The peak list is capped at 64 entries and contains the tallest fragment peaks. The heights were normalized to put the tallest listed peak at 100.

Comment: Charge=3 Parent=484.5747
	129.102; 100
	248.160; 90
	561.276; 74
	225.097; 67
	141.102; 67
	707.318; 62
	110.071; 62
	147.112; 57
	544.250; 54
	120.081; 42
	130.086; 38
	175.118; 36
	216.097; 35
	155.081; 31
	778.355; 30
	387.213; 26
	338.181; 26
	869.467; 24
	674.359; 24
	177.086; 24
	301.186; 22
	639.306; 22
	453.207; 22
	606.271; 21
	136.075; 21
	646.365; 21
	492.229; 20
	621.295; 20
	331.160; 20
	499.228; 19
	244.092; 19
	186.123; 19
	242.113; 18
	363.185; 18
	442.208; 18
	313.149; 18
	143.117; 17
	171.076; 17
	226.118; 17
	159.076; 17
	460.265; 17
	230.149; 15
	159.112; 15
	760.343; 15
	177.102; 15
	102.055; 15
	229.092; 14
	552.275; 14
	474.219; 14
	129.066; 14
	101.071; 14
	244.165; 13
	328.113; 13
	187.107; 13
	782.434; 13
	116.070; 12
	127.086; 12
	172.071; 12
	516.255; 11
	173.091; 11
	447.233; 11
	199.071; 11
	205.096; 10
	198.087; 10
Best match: (+57.02)-KGFGNIATNEDTK (70%); alternatively K(+57.02)GFGNIATNEDTK (5%); alternatively none of these (25%)
Assignments, taking the likeliest candidate:
	129.102; 100 = y(1)-H2O
	248.160; 90 = y(2)
	561.276; 74 = b(5)
	225.097; 67 = ?
	141.102; 67 = ?
	707.318; 62 = y(6)
	110.071; 62 = ?
	147.112; 57 = y(1)
	544.250; 54 = b(5)-NH3
	120.081; 42 = F immonium
	130.086; 38 = y(1)-NH3
	175.118; 36 = ?
	216.097; 35 = ?
	155.081; 31 = ?
	778.355; 30 = y(7)
	387.213; 26 = ?
	338.181; 26 = ?
	869.467; 24 = ?
	674.359; 24 = b(6)
	177.086; 24 = ?
	301.186; 22 = ?
	639.306; 22 = ?
	453.207; 22 = ?
	606.271; 21 = y(5)
	136.075; 21 = ?
	646.365; 21 = a(6)
	492.229; 20 = y(4)
	621.295; 20 = ?
	331.160; 20 = ?
	499.228; 19 = ?
	244.092; 19 = ?
	186.123; 19 = b(1)
	242.113; 18 = ?
	363.185; 18 = y(3)
	442.208; 18 = ?
	313.149; 18 = ?
	143.117; 17 = ?
	171.076; 17 = ?
	226.118; 17 = b(2)-NH3
	159.076; 17 = ?
	460.265; 17 = ?
	230.149; 15 = y(2)-H2O
	159.112; 15 = ?
	760.343; 15 = y(7)-H2O
	177.102; 15 = ?
	102.055; 15 = E immonium
	229.092; 14 = ?
	552.275; 14 = ?
	474.219; 14 = y(4)-H2O
	129.066; 14 = ?
	101.071; 14 = ?
	244.165; 13 = ?
	328.113; 13 = ?
	187.107; 13 = ?
	782.434; 13 = ?
	116.070; 12 = y(2)-NH3++
	127.086; 12 = ?
	172.071; 12 = ?
	516.255; 11 = ?
	173.091; 11 = y(3)-H2O++
	447.233; 11 = b(4)
	199.071; 11 = ?
	205.096; 10 = ?
	198.087; 10 = ?

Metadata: Derived from Rattus norvegicus. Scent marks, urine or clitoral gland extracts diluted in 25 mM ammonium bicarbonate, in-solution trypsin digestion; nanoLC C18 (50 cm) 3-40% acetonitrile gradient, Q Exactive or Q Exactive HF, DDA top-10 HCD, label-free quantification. Experimental condition: method: nanoLC-MS/MS, data-dependent acquisition, label-free. Enzymatic digestion was performed using trypsin.